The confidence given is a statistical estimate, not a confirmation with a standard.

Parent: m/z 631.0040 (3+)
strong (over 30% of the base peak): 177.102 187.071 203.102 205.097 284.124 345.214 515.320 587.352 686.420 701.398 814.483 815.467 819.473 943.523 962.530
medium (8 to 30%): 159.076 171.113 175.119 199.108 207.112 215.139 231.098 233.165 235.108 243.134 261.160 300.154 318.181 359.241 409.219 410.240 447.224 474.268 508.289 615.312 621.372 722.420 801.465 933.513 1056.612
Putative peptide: TEPADIFALNPTIVYAR
Certainty: high
PTMs: none | Formula: C87H135N21O26 | Calculated monoisotopic mass: 1889.9887 Da | Error: +0.8 ppm | Intensity explained: 31% | Order not fixed by the main ion series: T1-E2, P3-L9, Y15-A16
Explained peaks: 175.119 y1, 203.102 a2, 231.098 b2, 284.124 internal PAD, 300.154 a3, 409.219 y3, 410.240 y7^2, 508.289 y4, 615.312 internal PADIFA, 621.372 y5, 722.420 y6, 801.465 y7-H2O, 819.473 y7, 933.513 y8
Likely co-fragmented peptide: GFIELWGLPTK, charge 2, m/z 630.85; its peaks: 205.097 b2, 318.181 b3, 345.214 y3, 447.224 b4, 515.320 y5, 701.398 y6, 814.483 y7, 943.523 y8, 1056.612 y9

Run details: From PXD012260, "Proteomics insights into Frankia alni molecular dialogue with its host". Sample from Frankia alni ACN14a. Sample conditions: strain: ACN14a. Proteolysis: trypsin. Mass spectrometer: Q Exactive.